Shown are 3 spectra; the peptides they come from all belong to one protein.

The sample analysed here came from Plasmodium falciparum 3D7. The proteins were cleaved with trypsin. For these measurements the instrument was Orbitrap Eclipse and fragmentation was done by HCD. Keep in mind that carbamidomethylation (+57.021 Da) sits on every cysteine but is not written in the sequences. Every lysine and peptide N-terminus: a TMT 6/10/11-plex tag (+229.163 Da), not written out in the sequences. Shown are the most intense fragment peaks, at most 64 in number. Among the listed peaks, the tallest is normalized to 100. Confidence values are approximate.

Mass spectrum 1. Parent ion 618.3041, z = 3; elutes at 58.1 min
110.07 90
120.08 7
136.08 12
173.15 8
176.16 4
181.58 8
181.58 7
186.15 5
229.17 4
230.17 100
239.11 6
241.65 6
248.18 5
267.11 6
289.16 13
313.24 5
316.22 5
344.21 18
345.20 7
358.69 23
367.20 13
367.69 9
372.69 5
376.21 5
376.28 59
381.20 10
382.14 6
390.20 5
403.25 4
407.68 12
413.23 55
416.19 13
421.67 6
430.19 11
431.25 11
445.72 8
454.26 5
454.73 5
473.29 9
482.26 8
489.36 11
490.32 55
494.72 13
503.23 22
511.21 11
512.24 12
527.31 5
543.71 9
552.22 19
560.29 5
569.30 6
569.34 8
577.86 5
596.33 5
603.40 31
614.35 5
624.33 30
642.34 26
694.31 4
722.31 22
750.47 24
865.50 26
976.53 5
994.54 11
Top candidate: NS(+79.97)PNHEDFLNK
Confidence: near certain
Fragment ions:
230.17: cleaved tag
110.07: immonium H
376.28: y1+
413.23: b2-H3PO4+
490.32: y2+
603.40: y3+
624.33: b4-H3PO4+
865.50: y5+
750.47: y4+
503.23: b7-H3PO4++
722.31: b4+
552.22: b7++
344.21: b1+
430.19: b5++
994.54: y6+
511.21: b2+
381.20: b5-H3PO4++
473.29: y2-NH3+
543.71: b7-NH3++
445.72: b6-H3PO4++
120.08: immonium F
382.14: internal HED
267.11: internal HE
421.67: b5-NH3++
239.11: internal HE-CO
316.22: a1+
976.53: y6-H2O+
694.31: a4+

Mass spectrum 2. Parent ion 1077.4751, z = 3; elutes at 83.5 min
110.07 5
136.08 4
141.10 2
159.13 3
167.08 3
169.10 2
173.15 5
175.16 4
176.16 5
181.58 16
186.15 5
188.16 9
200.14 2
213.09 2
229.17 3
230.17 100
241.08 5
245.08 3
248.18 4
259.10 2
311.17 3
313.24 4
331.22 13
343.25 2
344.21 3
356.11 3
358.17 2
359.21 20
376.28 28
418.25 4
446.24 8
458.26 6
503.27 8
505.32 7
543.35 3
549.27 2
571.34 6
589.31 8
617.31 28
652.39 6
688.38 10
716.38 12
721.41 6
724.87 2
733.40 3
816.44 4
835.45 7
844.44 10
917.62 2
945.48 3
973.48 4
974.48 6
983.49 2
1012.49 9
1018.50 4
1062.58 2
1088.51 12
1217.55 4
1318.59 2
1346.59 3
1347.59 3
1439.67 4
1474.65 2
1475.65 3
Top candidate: ESGNVQEDEEQLS(+79.97)CRNINS(+79.97)FEK
Confidence: near certain
Fragment ions:
230.17: cleaved tag
376.28: y1+
617.31: b4+
359.21: b1+
331.22: a1+
716.38: b5+
1088.51: b8+
688.38: a5+
844.44: b6+
446.24: b2+
589.31: a4+
503.27: b3+
505.32: y2+
835.45: y5-H3PO4+
721.41: y4-H3PO4+
652.39: y3+
418.25: a2+
973.48: b7+
816.44: a6+
1217.55: b9+
1347.59: b10+ 13C
1475.65: b11+ 13C
1346.59: b10+
945.48: a7+
1062.58: y7-H3PO4+
358.17: internal SGNV
1318.59: a10+
259.10: internal SGN
1474.65: b11+

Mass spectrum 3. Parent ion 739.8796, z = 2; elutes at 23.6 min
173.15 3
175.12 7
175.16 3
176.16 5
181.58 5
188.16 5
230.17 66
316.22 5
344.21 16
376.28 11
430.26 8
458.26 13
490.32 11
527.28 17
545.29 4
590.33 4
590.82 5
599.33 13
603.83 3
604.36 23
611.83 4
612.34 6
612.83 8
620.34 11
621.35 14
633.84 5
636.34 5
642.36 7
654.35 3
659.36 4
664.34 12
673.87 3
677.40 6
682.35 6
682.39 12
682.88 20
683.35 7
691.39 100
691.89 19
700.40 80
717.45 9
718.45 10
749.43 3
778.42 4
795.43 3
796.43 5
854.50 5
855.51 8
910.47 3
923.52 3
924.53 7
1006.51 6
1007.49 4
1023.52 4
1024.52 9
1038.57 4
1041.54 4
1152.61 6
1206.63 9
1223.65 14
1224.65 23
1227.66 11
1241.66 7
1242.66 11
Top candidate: NNS(+79.97)HINNK
Confidence: near certain
Fragment ions:
230.17: cleaved tag
604.36: y3+
527.28: b3-H3PO4+
344.21: b1+
458.26: b2+
664.34: b4-H3PO4+
490.32: y2+
376.28: y1+
717.45: y4+
430.26: a2+
854.50: y5+
316.22: a1+
923.52: y6-H3PO4+

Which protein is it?
Uncharacterized protein (PF3D7_1241200, Q8I517).